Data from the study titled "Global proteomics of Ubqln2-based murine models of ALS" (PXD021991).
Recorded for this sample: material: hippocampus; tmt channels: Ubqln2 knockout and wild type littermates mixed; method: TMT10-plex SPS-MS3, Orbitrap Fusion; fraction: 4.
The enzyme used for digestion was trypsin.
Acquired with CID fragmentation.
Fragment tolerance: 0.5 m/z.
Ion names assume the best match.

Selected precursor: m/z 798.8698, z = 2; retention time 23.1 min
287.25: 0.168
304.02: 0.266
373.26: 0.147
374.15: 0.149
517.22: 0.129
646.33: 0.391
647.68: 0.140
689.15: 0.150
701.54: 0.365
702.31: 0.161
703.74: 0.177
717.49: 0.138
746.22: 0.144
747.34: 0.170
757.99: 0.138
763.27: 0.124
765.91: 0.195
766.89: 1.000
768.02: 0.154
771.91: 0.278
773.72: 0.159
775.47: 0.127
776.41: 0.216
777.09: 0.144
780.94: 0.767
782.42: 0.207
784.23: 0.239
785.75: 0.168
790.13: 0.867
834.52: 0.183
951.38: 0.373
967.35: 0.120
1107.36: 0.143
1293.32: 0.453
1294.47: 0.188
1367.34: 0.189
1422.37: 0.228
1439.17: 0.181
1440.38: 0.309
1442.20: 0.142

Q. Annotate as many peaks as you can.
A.
mz,ion
287.25,b1
304.02,y2
373.26,y6-H2O²⁺
517.22,b3
646.33,b4
746.22,y6-NH3
747.34,b5
763.27,y6
790.13,precursor-H2O²⁺
834.52,b6
951.38,y8
1107.36,b8
1293.32,b10
1294.47,b10 13C
1422.37,b11

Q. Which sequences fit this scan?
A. [+229.1629]-GTEETSWSGEER (99%)